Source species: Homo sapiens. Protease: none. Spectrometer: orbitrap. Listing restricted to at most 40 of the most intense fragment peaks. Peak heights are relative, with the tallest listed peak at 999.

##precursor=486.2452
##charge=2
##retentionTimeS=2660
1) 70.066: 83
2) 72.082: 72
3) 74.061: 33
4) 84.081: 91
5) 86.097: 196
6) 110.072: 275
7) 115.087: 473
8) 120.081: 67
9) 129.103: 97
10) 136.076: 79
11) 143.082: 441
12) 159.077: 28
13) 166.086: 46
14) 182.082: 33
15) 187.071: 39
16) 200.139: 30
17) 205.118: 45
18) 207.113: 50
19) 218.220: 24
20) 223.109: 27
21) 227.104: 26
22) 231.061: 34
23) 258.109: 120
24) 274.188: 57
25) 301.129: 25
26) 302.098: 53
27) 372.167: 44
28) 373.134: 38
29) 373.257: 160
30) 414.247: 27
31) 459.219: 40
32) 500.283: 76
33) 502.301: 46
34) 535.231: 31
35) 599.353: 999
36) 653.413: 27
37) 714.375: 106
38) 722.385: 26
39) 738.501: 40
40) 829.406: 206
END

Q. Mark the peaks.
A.
274.188 y2+ +RV
373.257 y3+ +V
502.301 y4+ +E
599.353 y5+ +P
714.375 y6+ +D
829.406 y7+ +D
143.082 b2+ +AA
258.109 b3+ +D
373.134 b4+ +D
115.087 a2+
159.077 int(AD-CO)
187.071 int(AD)
227.104 int(PE)
231.061 int(DD)
302.098 int(ADD)
70.066 immonium P
72.082 immonium V

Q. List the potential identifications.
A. AADDPEVRV
Confidence: 99%